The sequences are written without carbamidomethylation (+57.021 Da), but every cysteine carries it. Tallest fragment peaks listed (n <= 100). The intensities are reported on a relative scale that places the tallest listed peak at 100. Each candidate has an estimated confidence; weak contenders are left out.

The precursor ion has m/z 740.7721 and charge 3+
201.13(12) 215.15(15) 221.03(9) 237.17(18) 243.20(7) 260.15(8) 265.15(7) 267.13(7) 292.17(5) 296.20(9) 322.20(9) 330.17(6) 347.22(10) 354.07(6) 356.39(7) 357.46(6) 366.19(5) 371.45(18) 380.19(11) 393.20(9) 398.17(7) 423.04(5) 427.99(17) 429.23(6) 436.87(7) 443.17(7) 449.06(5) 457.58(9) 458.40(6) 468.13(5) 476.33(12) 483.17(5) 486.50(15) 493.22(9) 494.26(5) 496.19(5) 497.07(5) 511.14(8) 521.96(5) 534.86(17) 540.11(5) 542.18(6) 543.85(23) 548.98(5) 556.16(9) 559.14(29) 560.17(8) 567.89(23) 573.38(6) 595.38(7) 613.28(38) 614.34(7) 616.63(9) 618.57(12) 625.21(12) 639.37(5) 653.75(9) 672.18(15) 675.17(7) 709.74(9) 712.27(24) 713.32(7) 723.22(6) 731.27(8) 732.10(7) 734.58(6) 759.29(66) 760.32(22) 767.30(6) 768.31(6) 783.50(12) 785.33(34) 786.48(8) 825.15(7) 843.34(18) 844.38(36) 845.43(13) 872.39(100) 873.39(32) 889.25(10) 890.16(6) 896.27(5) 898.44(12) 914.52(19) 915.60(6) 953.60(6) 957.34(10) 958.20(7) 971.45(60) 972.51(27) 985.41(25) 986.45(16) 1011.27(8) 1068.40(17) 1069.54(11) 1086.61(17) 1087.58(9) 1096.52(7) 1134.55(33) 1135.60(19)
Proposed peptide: VTLELGGKSPNILLPDANLKK
Probability correct: 99%
Close rivals: none
Explained intensity: 13%
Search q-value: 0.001
Observed mass: 2219.294 Da
Residues the ladder does not order: V1-T2, L3-G6, G7-K8, S9-N11, P15-D16, A17-K21
Peak annotations:
m/z 201.13: b2
m/z 296.20: b3-H2O
m/z 393.20: y7^2
m/z 548.98: b11^2
m/z 573.38: y5
m/z 595.38: b6-H2O
m/z 613.28: b6
m/z 614.34: b6 isotope
m/z 712.27: y13^2
m/z 785.33: y7
m/z 786.48: y7 isotope
m/z 898.44: y8
m/z 1096.52: b11

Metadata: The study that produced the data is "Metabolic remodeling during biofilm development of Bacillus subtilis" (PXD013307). The sample comes from Bacillus subtilis subsp. subtilis NCIB 3610 = ATCC 6051 = DSM 10. Sample details: strain: NCIB 3610; material: pellicle biofilm cells; time: 28 h. The protease used was trypsin. Peptide fragmentation: HCD. The fragment scans are low resolution (about ±0.5 m/z).